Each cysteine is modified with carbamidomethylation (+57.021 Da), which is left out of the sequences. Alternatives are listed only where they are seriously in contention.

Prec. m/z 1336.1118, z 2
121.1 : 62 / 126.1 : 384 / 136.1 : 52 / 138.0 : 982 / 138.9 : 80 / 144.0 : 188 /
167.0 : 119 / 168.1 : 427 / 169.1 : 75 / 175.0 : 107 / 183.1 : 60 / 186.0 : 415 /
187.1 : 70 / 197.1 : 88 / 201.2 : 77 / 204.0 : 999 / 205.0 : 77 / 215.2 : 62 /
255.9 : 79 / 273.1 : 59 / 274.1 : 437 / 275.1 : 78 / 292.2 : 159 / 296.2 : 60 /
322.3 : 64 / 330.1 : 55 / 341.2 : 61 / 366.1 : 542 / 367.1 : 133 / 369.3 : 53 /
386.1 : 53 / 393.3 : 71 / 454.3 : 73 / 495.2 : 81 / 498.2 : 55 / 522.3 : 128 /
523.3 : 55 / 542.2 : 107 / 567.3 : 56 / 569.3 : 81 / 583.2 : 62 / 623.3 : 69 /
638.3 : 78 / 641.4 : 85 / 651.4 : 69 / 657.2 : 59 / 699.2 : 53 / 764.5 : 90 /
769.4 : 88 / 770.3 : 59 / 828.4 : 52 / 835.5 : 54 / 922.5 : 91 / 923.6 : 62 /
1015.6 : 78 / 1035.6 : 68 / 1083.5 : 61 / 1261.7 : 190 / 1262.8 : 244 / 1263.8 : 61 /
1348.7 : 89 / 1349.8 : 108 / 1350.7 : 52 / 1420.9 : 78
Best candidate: LSLESEGAGEGAAAS(ph)PELSALEEAFR
Match confidence: uncertain
Not ruled out: LS(ph)LESEGAGEGAAASPELSALEEAFR (outside chance); LSLES(ph)EGAGEGAAASPELSALEEAFR (outside chance)
Positional isomers that this scan does not fully resolve.
Protein's organism: Homo sapiens
Neutral mass: 2670.209 Da
Assigned peaks for the first candidate:
- y1, 175.0
- b2-18, 183.1
- b2, 201.2
- b3-18, 296.2
- y2, 322.3
- y3, 393.3
- y4, 522.3
- y4 13C, 523.3
- b6-18, 641.4
- y5, 651.4
- y6, 764.5
- b8-18, 769.4
- y7, 835.5
- y8, 922.5
- y8 13C, 923.6
- y9, 1035.6
- b12-18, 1083.5
- y11, 1261.7

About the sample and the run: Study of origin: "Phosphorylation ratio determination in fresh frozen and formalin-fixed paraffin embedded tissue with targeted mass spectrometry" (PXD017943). The sample was prepared from Homo sapiens. Conditions of this sample: material: fresh frozen brain tissue; clinical group: normal brain. MS used: Orbitrap Fusion Lumos. MS2 resolution: low (0.5 m/z tolerance).